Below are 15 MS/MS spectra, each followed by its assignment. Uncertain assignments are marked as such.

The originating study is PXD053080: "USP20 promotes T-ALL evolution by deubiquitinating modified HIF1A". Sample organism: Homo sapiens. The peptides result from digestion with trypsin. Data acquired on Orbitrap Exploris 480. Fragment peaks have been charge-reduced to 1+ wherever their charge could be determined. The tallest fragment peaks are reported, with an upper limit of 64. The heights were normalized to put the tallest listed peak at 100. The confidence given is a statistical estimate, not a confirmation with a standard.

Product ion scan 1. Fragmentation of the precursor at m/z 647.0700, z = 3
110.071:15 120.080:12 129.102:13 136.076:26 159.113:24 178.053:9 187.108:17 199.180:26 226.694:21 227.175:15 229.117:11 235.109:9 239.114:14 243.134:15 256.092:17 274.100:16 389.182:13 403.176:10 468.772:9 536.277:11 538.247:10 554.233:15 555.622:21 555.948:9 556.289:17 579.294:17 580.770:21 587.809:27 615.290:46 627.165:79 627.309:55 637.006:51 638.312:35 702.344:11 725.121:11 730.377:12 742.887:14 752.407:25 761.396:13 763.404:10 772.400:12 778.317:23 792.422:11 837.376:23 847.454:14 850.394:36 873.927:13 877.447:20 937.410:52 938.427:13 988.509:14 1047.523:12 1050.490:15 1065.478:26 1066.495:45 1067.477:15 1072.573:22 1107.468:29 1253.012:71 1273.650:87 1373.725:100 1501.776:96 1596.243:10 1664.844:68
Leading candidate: LTLTRTIGGPLLTATLLGK - tentative
Fragment annotation: 159.113 -> y3^2; 187.108 -> y2-NH3; 129.102 -> y1-H2O

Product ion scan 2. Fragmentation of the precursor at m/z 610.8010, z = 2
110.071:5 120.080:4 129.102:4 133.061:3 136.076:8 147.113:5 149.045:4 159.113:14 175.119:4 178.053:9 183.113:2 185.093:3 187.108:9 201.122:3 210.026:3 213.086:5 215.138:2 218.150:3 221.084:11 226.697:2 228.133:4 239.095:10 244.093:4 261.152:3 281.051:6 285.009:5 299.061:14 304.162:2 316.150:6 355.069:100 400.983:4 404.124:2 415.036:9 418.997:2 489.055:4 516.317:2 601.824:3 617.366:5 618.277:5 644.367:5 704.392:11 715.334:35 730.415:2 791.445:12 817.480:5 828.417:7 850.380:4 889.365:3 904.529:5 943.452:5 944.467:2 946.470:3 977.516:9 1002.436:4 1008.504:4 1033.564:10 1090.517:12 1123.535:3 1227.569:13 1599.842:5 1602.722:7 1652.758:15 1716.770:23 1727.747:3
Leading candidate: DQC(cam)ISELISR - good
Precursor mass error: +0.6 ppm | Share of listed intensity explained: 8% | Taxon: Homo sapiens
Fragment annotation: 704.392 -> y6; 977.516 -> y8; 817.480 -> y7; 617.366 -> y5; 244.093 -> b2; 175.119 -> y1; 404.124 -> b3

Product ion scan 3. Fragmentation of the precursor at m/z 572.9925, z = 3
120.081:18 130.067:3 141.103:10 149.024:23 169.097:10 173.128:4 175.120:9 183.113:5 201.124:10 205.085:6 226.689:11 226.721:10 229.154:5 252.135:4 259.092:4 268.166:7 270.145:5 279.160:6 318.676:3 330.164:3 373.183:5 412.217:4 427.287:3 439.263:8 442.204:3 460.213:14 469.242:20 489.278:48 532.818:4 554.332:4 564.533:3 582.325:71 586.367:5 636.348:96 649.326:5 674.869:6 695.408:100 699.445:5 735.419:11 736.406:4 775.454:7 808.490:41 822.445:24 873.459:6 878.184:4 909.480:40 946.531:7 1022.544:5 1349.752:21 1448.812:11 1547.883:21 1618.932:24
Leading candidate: VEKPQLIADPEPKPR - fair
Fragment annotation: 695.408 -> b6; 582.325 -> b5; 808.490 -> b7; 909.480 -> y8; 201.124 -> a2; 175.120 -> y1; 736.406 -> y13-NH3^2; 554.332 -> a5

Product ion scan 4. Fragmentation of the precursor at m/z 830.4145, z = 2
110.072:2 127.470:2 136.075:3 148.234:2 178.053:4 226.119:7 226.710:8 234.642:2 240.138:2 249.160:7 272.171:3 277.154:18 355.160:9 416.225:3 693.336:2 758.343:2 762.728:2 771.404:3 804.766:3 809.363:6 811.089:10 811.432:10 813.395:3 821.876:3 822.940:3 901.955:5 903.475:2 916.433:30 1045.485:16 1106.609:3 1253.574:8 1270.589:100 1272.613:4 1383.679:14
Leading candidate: LYLPQEPTSEETPR - good
Precursor mass error: -0.4 ppm | Share of listed intensity explained: 71% | Taxon: Homo sapiens
Fragment annotation: 1270.589 -> y11; 916.433 -> y8; 277.154 -> b2; 1045.485 -> y9; 1383.679 -> y12; 355.160 -> int(PQE); 1253.574 -> y11-NH3; 226.119 -> int(PQ); 249.160 -> a2; 272.171 -> y2; 136.075 -> immonium Y

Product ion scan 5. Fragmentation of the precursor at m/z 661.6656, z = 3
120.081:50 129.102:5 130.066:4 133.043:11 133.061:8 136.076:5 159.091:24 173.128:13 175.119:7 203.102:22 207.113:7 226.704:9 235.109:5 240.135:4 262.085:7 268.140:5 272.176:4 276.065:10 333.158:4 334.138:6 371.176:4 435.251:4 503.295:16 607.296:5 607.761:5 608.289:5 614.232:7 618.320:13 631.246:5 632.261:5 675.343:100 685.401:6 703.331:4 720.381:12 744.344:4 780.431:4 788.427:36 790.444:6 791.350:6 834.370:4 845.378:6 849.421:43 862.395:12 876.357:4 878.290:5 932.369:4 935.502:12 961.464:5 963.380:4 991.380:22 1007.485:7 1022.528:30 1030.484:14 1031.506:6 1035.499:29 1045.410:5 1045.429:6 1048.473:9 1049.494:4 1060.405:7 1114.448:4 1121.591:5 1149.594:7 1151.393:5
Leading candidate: FGEITNEAVSFLGDSLQR - firm
Precursor mass error: +0.2 ppm | Share of listed intensity explained: 44% | Taxon: Homo sapiens
Fragment annotation: 675.343 -> y6; 120.081 -> immonium F; 788.427 -> y7; 1022.528 -> y9; 503.295 -> y4; 1030.484 -> b10-H2O; 618.320 -> y5; 862.395 -> b8; 935.502 -> y8; 207.113 -> int(SF-CO); 175.119 -> y1; 334.138 -> b3; 961.464 -> b9; 235.109 -> int(SF); 1121.591 -> y10

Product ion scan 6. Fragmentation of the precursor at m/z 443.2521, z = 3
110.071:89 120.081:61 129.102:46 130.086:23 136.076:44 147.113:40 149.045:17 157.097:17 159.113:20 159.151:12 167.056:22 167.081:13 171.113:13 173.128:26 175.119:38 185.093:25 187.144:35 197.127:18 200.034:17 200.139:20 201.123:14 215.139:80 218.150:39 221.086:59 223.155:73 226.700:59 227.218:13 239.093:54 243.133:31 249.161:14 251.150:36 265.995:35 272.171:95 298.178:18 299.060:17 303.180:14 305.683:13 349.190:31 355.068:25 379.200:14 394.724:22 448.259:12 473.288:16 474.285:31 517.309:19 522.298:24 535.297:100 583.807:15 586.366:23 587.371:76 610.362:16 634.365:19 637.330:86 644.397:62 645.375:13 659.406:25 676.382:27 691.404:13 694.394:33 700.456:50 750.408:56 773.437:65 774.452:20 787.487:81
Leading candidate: LTHLGTAVSVMAK - firm
Precursor mass error: +1.1 ppm | Share of listed intensity explained: 30% | Taxon: Homo sapiens
Fragment annotation: 535.297 -> y5; 110.071 -> immonium H; 215.139 -> b2; 129.102 -> y1-H2O; 147.113 -> y1; 218.150 -> y2; 187.144 -> a2; 694.394 -> b7; 349.190 -> y3; 676.382 -> b7-H2O; 522.298 -> b5; 130.086 -> y1-NH3; 394.724 -> y8-H2O^2; 200.139 -> y2-H2O; 634.365 -> y6; 197.127 -> b2-H2O; 201.123 -> y2-NH3; 448.259 -> y4

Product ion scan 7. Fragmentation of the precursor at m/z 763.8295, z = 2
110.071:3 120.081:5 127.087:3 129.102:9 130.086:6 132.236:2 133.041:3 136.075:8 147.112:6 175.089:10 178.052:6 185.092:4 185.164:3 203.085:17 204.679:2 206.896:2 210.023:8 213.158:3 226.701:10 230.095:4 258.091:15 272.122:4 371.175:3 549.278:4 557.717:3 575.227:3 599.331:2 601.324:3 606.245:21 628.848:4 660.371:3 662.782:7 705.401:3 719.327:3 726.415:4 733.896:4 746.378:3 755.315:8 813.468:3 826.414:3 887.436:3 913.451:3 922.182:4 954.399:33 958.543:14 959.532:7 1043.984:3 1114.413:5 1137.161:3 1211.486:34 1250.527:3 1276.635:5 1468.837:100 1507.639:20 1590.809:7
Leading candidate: AMLPC(cam)PDYDTDTK - good
Precursor mass error: +1.0 ppm | Share of listed intensity explained: 36% | Taxon: Homo sapiens
Fragment annotation: 1211.486 -> y10; 954.399 -> y8; 606.245 -> y10^2; 203.085 -> b2; 175.089 -> a2; 129.102 -> y1-H2O; 755.315 -> prec-NH3^2; 136.075 -> immonium Y; 662.782 -> y11^2; 130.086 -> y1-NH3; 147.112 -> y1; 557.717 -> y9^2; 371.175 -> int(LPC(cam)); 133.041 -> immonium C(cam)

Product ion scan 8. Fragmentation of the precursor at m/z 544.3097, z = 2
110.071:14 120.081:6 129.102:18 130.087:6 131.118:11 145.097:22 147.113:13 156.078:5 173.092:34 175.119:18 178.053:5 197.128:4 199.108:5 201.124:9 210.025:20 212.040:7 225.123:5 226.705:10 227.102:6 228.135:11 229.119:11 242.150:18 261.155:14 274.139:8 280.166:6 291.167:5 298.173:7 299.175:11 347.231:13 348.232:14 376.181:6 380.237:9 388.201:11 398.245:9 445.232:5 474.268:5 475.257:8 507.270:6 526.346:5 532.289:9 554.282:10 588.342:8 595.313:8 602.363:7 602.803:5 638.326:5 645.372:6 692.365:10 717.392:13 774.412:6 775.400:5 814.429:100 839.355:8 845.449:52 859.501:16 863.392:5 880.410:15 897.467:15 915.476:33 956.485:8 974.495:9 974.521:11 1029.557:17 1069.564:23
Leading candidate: LDGSIKGELR - tentative; alternatively LDGSIKGEIR - tentative
Fragment annotation for the leading candidate: 175.119 -> y1; 859.501 -> y8; 974.521 -> y9; 229.119 -> b2; 201.124 -> a2; 602.363 -> y5; 474.268 -> y4

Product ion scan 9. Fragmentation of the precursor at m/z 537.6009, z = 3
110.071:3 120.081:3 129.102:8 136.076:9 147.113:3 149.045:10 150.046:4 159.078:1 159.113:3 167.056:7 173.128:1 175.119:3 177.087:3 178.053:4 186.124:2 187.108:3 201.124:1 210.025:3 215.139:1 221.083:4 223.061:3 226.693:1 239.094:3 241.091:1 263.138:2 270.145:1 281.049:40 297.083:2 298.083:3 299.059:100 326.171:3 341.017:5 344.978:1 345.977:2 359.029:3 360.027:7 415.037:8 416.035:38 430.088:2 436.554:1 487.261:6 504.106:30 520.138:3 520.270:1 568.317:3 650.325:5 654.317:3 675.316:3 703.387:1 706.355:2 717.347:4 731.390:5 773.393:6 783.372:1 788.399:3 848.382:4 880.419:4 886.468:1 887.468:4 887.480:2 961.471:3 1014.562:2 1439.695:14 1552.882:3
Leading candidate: KQTETEMLYGSAPR - good
Precursor mass error: +2.4 ppm | Share of listed intensity explained: 9% | Taxon: Homo sapiens
Fragment annotation: 136.076 -> immonium Y; 487.261 -> b4; 650.325 -> y6; 717.347 -> b6; 848.382 -> b7; 175.119 -> y1; 961.471 -> b8; 120.081 -> b2-H2O^2

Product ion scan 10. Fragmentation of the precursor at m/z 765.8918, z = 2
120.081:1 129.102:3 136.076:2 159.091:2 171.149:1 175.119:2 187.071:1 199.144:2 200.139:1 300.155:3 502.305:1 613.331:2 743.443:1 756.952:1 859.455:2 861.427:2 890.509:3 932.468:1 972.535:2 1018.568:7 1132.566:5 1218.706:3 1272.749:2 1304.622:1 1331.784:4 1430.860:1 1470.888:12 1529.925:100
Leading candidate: GELVC(cam)LEEVLQNK - good
Precursor mass error: -4.5 ppm | Share of listed intensity explained: 9% | Taxon: Homo sapiens
Fragment annotation: 1132.566 -> y9; 300.155 -> b3; 129.102 -> y1-H2O; 859.455 -> y7; 972.535 -> y8; 187.071 -> b2

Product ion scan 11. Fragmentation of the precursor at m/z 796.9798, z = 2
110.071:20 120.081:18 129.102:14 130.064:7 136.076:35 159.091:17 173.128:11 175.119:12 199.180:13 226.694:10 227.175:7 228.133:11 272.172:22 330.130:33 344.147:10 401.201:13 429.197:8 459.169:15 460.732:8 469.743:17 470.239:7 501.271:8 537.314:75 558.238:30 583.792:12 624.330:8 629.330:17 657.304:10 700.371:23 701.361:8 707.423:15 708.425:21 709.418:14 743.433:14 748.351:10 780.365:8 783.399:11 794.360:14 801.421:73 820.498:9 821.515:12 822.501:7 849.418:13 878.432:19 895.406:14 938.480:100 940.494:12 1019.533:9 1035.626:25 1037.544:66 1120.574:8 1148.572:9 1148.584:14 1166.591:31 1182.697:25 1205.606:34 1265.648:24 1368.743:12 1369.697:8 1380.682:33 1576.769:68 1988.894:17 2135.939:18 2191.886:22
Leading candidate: LLGQFTLIGIPPAPR - good
Precursor mass error: +0.0 ppm | Share of listed intensity explained: 13% | Taxon: Homo sapiens
Fragment annotation: 537.314 -> y5; 272.172 -> y2; 120.081 -> immonium F; 707.423 -> y7; 199.180 -> a2; 175.119 -> y1; 820.498 -> y8; 227.175 -> b2

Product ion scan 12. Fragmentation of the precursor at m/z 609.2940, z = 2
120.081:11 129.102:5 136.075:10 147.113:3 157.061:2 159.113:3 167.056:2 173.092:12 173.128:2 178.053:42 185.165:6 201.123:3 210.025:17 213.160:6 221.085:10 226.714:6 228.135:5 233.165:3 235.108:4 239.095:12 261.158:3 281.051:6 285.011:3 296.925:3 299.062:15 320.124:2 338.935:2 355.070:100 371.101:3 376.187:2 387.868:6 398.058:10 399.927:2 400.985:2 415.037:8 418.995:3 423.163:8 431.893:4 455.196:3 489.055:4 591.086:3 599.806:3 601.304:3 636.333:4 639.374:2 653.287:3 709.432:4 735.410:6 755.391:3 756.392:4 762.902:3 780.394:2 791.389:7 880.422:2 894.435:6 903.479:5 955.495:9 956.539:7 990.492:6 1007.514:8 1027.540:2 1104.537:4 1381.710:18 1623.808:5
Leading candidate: FDGYVFLDNK - good
Precursor mass error: -2.5 ppm | Share of listed intensity explained: 12% | Taxon: Homo sapiens
Fragment annotation: 120.081 -> immonium F; 136.075 -> immonium Y; 955.495 -> y8; 735.410 -> y6; 129.102 -> y1-H2O; 636.333 -> y5; 235.108 -> a2; 147.113 -> y1; 261.158 -> y2; 376.187 -> y3; 320.124 -> b3

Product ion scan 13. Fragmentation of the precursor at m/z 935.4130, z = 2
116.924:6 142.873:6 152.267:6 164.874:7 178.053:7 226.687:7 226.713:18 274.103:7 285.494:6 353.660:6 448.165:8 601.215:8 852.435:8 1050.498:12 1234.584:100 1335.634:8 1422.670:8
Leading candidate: SSSADSTPSPTSSLSSEDK - tentative
Fragment annotation: 1234.584 -> y12; 1050.498 -> y10; 1335.634 -> y13; 448.165 -> b5; 1422.670 -> y14; 274.103 -> int(SAD)

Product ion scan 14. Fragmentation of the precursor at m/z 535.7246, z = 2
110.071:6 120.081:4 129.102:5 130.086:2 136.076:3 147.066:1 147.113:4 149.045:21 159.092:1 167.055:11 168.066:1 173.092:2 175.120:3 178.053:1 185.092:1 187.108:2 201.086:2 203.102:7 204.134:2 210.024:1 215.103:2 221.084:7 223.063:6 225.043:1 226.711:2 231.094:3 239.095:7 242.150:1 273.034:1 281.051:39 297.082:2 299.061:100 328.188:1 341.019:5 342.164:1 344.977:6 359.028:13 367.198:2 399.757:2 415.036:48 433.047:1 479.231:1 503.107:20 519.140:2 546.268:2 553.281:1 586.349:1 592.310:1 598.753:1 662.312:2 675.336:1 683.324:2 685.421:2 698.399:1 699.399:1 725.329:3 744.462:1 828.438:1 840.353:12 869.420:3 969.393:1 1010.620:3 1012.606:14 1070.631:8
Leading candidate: TEDGDWYGK - good
Precursor mass error: -0.6 ppm | Share of listed intensity explained: 12%
Fragment annotation: 840.353 -> y7; 203.102 -> a2; 129.102 -> y1-H2O; 147.113 -> y1; 136.076 -> immonium Y; 231.094 -> b2; 725.329 -> y6; 367.198 -> y3; 204.134 -> y2; 187.108 -> y2-NH3; 130.086 -> y1-NH3; 553.281 -> y4; 969.393 -> y8; 159.092 -> immonium W

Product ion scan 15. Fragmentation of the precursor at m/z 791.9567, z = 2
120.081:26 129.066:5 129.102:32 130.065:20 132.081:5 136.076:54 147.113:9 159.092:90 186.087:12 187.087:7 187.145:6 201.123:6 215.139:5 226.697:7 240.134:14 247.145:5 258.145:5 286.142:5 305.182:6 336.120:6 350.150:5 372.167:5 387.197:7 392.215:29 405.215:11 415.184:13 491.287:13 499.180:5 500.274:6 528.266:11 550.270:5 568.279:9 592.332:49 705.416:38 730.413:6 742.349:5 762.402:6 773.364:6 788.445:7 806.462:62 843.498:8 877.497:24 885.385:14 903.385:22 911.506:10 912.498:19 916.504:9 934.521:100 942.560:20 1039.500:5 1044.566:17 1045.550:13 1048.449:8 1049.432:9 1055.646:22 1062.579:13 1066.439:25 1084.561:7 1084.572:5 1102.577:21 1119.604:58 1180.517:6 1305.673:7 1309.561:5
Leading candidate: IGDEIIVINELLNK - good
Precursor mass error: +0.7 ppm | Share of listed intensity explained: 13% | Taxon: Homo sapiens
Fragment annotation: 129.102 -> y1-H2O; 1055.646 -> y9; 942.560 -> y8; 415.184 -> b4; 528.266 -> b5; 147.113 -> y1; 843.498 -> y7; 730.413 -> y6; 500.274 -> a5; 286.142 -> b3; 258.145 -> a3